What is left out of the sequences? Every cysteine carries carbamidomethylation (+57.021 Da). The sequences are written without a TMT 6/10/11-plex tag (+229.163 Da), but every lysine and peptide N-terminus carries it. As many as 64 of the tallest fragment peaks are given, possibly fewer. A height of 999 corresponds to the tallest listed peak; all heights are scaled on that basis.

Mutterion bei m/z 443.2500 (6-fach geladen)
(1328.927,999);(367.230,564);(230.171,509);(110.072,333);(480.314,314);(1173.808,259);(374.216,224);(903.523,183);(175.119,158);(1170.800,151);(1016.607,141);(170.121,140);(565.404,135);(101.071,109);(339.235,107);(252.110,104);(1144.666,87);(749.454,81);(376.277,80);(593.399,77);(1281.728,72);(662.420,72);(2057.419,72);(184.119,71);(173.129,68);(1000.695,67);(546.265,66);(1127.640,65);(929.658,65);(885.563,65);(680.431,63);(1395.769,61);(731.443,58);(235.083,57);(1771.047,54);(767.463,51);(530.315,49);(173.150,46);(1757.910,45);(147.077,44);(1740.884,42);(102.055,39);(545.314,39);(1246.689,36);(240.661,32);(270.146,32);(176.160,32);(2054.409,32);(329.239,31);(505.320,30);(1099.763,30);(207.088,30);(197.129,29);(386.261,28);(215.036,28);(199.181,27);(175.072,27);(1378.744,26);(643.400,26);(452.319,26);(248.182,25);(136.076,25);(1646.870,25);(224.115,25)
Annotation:
mz,ion
175.12,y1
374.22,y3
546.27,y5
903.52,y6
1016.61,y7
1144.67,y8
1281.73,y9
1395.77,y10
1646.87,y12
367.23,b1
184.12,b1++
480.31,b2
240.66,b2++
593.40,b3
680.43,b4
767.46,b5
1127.64,y8-NH3
1378.74,y10-NH3
1757.91,y13-NH3
662.42,b4-H2O
749.45,b5-H2O
339.24,a1
452.32,a2
565.40,a3
147.08,internal-SS-CO
175.07,internal-SS
224.12,internal-NH-CO
252.11,internal-NH
530.32,internal-KGD
643.40,internal-LKGD
101.07,imm Q
110.07,imm H
230.17,cleaved tag
Likeliest peptide: HLISSLQNHNHQLKGDAQR (99%)
Theoretical neutral mass: 2653.4567 Da
Error: -0.1 ppm
Bonds covered: 14 of 18
Protein: E3 ubiquitin-protein ligase BRE1B (RNF40, O75150)
Protein positions: 485-503
Protein's organism: Homo sapiens
Precursor neutral mass: 2653.456 Da

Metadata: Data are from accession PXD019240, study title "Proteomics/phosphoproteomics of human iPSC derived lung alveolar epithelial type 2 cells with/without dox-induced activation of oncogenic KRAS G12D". Sample species: Homo sapiens. Recorded for this sample: strain: iPSC line with NKX2-1 GFP and SFTPC tdTomato reporters; material: iPSC-derived alveolar epithelial type 2 cells; genotype: doxycycline-inducible KRAS G12D in AAVS1; extract: whole proteome; tmt mix: doxycycline vs vehicle. Protease for the digest: trypsin. Instrument = Q Exactive HF-X. Fragment peaks have been charge-reduced to 1+ wherever their charge could be determined.